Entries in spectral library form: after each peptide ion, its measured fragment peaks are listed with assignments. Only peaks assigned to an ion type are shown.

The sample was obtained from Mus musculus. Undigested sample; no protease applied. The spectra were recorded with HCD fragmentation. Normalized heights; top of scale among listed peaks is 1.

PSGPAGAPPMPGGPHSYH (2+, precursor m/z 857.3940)
m_z 110.0719; intensity 0.096; annotation immonium H
m_z 145.0611; intensity 0.065; annotation int. SG
m_z 155.0818; intensity 0.054; annotation int. GP
m_z 156.0771; intensity 0.212; annotation y1
m_z 185.0924; intensity 0.056; annotation b2
m_z 224.1033; intensity 0.097; annotation b3-H2O
m_z 226.1190; intensity 0.137; annotation int. GPA
m_z 242.1138; intensity 0.119; annotation b3
m_z 297.1562; intensity 0.143; annotation int. PAGA
m_z 313.1509; intensity 0.067; annotation int. SGPA
m_z 319.1406; intensity 0.057; annotation y2
m_z 382.2090; intensity 0.079; annotation a5
m_z 392.1934; intensity 0.082; annotation b5-H2O
m_z 406.1729; intensity 0.059; annotation y3
m_z 410.2041; intensity 0.124; annotation b5
m_z 449.2150; intensity 0.142; annotation b6-H2O
m_z 467.2257; intensity 0.105; annotation b6
m_z 510.2681; intensity 0.305; annotation a7
m_z 520.2524; intensity 0.292; annotation b7-H2O
m_z 538.2630; intensity 0.638; annotation b7
m_z 588.7672; intensity 0.259; annotation y11^2+
m_z 851.3808; intensity 0.384; annotation y8
m_z 863.4092; intensity 0.089; annotation b10
m_z 982.4213; intensity 0.074; annotation y9
m_z 1079.4742; intensity 0.114; annotation y10
m_z 1158.5168; intensity 0.061; annotation y11-H2O
m_z 1176.5278; intensity 1.000; annotation y11
m_z 1304.5872; intensity 0.063; annotation y13
Probability: 99%